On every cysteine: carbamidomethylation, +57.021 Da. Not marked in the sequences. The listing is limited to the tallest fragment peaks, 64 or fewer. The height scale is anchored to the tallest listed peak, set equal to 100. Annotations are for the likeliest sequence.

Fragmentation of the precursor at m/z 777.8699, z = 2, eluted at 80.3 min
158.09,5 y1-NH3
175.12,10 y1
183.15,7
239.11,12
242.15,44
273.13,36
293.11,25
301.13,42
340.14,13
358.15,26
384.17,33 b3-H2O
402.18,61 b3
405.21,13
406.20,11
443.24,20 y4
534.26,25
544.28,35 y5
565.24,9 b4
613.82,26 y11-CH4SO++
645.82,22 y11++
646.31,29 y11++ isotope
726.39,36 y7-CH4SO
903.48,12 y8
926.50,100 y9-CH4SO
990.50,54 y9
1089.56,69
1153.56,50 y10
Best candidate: YTHYSLM[+15.9949]VTGPNR
How sure: 99%
Modified residues: oxidation on M7
Chemical formula: C68H103N19O21S
Calculated monoisotopic mass: 1553.7297 Da
Precursor error: -2.8 ppm
Share of listed intensity explained: 61%
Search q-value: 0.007
Precursor neutral mass: 1553.725 Da

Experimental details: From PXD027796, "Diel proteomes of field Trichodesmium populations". Sample details: organism: Trichodesmium; material: colonies of mixed morphology; setting: open ocean surface, subtropical Atlantic; extract: SDS protein extract, tryptic digest. Digest: trypsin. Which instrument? Q Exactive HF.